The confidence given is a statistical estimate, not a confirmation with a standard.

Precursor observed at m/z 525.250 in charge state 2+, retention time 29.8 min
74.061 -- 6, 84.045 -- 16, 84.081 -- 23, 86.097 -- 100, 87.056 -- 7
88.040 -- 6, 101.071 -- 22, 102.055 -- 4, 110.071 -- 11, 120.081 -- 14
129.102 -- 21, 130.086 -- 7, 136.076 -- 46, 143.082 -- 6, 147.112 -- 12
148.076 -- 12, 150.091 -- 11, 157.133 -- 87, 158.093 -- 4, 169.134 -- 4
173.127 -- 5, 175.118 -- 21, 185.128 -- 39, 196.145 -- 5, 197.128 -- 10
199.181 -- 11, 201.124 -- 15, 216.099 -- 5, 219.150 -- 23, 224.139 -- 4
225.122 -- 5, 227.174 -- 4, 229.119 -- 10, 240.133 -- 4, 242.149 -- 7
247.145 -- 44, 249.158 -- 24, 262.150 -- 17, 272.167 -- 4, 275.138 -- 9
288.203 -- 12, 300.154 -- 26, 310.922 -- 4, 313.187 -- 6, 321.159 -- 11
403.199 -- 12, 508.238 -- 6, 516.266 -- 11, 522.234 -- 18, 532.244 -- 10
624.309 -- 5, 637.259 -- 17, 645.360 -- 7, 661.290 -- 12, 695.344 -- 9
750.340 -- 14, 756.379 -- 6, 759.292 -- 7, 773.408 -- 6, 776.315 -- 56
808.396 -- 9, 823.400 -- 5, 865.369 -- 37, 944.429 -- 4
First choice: ALDLDSNC[Propionamide]K
Assignment confidence: almost certain, 99%
Modified residues: propionamide on C8
Calculated monoisotopic mass: 1048.4859 Da
Intensity explained: 43%
Backbone bonds with an ion: 6 of 8
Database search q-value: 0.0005
Source protein: Stress-induced-phosphoprotein 1 (STIP1, Q3ZBZ8)
Protein positions: 454-462
Protein's organism: Bos taurus
Assignments:
147.112  y1+
321.159  y2+
522.234  y4+
637.259  y5+
750.340  y6+
865.369  y7+
185.128  b2+
300.154  b3+
129.102  y1-H2O+
130.086  y1-NH3+
157.133  a2+
84.081  K-NH3 immonium
86.097  L/I immonium
87.056  N immonium
88.040  D immonium

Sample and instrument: Biological source: Bos taurus. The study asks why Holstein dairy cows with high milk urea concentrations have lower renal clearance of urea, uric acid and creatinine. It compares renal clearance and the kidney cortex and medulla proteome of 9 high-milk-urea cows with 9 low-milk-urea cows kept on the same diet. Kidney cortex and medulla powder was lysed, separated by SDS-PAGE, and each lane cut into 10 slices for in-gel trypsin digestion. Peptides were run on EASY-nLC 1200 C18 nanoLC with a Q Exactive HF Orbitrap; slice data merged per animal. The sample: strain: German Holstein; material: kidney cortex and medulla; medium: total mixed ration, 15% crude protein. The digestion used trypsin. The mass spectrometer was Q Exactive HF.